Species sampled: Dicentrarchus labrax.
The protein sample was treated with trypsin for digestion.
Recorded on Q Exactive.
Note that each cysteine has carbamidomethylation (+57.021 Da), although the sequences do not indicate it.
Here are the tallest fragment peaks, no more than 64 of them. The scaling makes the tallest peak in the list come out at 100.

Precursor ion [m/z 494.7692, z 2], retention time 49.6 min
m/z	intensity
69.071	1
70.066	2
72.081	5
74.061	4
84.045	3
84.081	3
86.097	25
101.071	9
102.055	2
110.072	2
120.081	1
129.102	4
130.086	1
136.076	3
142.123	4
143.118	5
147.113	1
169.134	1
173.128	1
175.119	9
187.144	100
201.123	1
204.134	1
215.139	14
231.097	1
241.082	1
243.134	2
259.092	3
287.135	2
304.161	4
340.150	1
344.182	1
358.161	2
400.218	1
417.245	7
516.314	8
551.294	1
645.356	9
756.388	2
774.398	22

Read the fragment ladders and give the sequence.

At charge 2+, a precursor m/z of 494.7692 gives a neutral mass of 987.524 Da.

y series from the C-terminal end, starting value H2O + H+ (19.018):
y1 175.119: +156.101 = R
y2 304.161: +129.042 = E
y3 417.245: +113.084 = L/I
y4 516.314: +99.069 = V
y5 645.356: +129.042 = E
y6 774.398: +129.042 = E
Delta (MH+ - last y): 214.13 = tentatively L/I + T, order unknown

b series (read from the N-terminus; start 1.007, a proton):
b2 215.139: +214.132 = tentatively L/I + T, order unknown
b3 344.182: +129.043 = E

These steps get as far as [gap 214.132]EEVLER, leaving the gaps open. L is written for L/I.

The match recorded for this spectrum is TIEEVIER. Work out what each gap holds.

214.132: TI, 214.132 by calculation
The peptide's calculated mass is 987.524 Da.

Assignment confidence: 99%
Explained peaks:
72.08  V immonium
74.06  a1
84.05  E-H2O immonium
86.10  L/I immonium
102.06  E immonium
175.12  y1
187.14  a2
215.14  b2
231.10  int. EE-CO
241.08  int. EE-H2O
243.13  int. IE
259.09  int. EE
287.14  y2-NH3
304.16  y2
340.15  int. EEV-H2O
344.18  b3
358.16  int. EEV
400.22  y3-NH3
417.25  y3
516.31  y4
645.36  y5
756.39  y6-H2O
774.40  y6